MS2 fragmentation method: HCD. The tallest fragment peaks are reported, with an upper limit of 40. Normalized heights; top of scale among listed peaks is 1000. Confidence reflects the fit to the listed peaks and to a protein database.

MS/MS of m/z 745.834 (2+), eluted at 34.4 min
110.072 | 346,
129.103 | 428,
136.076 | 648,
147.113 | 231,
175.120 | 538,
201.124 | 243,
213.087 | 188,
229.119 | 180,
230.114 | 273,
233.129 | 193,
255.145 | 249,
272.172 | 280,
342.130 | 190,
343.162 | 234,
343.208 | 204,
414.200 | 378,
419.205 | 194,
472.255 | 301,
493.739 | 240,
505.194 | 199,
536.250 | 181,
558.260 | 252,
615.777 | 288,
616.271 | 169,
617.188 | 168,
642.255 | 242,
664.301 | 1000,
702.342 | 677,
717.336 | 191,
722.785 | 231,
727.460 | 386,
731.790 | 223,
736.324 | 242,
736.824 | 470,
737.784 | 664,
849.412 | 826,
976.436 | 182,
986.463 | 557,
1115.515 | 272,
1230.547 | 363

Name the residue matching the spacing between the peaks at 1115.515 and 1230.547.
Here the gap is 115.032, a match for aspartate (D) with its residue mass of 115.027.

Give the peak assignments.
y1 +R 175.120
y2 +P 272.172
y3 +A 343.208
y4 +E 472.255
y6 +TE 702.342
y7 +F 849.412
y8 +H 986.463
y8²⁺ 493.739
y9 +E 1115.515
y9²⁺ 558.260
y10 +D 1230.547
y10²⁺ 615.777
y11²⁺ +P 664.301
b4 505.194
b5 +H 642.255
y2-NH3 255.145
y6-NH3²⁺ 343.162
a2 233.129
precursor-H2O²⁺ 736.824
internal-PD 213.087
internal-PDE 342.130
imm(H) 110.072
imm(Y) 136.076

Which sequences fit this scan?
YPDEHFTEEAPR (near certain)

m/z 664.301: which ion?
For m/z 664.301, the assignment is y11²⁺: the last 11 residues (PDEHFTEEAPR), charge 2+.

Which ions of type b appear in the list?
b4 and b5.

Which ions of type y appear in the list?
y1, y2, y3, y4, y6, y7, y8, y9, y10 and y11.